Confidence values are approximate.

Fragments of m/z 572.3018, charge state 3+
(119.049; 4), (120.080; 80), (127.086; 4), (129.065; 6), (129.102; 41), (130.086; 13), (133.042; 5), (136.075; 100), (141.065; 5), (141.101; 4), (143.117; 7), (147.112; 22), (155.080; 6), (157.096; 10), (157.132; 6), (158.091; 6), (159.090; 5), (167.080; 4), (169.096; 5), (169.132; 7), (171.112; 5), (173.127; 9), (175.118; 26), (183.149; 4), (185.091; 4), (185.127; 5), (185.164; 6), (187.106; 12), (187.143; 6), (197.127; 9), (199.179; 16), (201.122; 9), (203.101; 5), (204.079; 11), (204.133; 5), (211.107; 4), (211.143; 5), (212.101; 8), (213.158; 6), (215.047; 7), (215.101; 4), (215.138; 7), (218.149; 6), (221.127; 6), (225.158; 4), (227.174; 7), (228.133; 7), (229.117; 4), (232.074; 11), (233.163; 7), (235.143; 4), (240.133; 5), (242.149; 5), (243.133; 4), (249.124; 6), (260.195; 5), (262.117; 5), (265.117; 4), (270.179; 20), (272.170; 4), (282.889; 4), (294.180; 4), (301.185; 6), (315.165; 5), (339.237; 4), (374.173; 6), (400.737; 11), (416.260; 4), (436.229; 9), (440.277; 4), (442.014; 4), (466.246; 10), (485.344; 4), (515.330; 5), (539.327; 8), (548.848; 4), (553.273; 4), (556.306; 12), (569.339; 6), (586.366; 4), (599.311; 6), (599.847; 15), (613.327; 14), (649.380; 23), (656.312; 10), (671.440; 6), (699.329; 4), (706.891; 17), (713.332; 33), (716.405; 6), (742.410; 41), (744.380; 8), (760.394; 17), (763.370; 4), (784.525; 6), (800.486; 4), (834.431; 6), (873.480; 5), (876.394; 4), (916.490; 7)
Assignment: AC(+57.02)ADVGLLDENLLRR
Reliability: 99%
Other candidates: n/a
Modifications: carbamidomethylation on C2 | Elemental formula: C71H123N23O24S | Theoretical neutral mass: 1713.8832 Da | Intensity explained: 17% | Bonds covered: 6 of 14 | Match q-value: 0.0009 | Order taken from the database: A1-C2, G6-D9, E10-R14
Matched peaks: {"175.118": "y(1)", "400.737": "y(6)^2", "599.847": "y(10)^2", "649.380": "y(11)^2", "706.891": "y(12)^2", "742.410": "y(13)^2", "232.074": "b(2)", "158.091": "y(1)-NH3", "204.079": "a(2)", "133.042": "immonium C(cam)"}
Probably co-isolated: GVLLFGPPGTGK (2+), giving y(1) 147.112, b(2) 157.096, y(2) 204.133, b(3) 270.179, y(6) 556.306, y(7) 613.327, y(8) 760.394, y(9) 873.480

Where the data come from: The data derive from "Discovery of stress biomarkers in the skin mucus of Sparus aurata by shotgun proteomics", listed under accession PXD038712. Sample organism: Sparus aurata. Recorded for this sample: material: skin mucus; treatment: hypoxia. Proteolysis: trypsin. The instrument in this experiment was Q Exactive.